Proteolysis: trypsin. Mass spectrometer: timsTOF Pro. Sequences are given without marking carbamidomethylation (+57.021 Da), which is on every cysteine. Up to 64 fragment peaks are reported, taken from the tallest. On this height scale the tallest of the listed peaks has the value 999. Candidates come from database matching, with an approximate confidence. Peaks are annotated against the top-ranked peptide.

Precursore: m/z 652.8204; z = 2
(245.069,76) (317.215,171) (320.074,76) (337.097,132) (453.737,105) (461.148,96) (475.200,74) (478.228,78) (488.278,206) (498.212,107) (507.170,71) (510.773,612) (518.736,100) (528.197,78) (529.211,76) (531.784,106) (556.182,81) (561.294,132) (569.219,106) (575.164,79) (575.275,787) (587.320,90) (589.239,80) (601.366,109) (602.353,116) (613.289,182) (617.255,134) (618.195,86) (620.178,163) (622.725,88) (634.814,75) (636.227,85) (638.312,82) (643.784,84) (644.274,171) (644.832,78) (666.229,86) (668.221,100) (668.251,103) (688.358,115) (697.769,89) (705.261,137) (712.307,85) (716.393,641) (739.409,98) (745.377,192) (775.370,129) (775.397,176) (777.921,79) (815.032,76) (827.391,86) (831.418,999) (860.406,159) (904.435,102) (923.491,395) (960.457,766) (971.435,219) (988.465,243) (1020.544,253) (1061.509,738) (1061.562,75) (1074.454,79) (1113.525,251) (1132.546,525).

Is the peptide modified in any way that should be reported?
No, none.

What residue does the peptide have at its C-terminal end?
It is lysine (K).

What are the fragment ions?
317.215: y3 | 488.278: y5 | 601.366: y6 | 716.393: y7 | 831.418: y8 | 960.457: y9 | 1061.509: y10 | 1132.546: y11 | 589.239: b6 | 461.148: internal-TEDD

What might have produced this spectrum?
ATATEDDINGAVK
Probability: 99%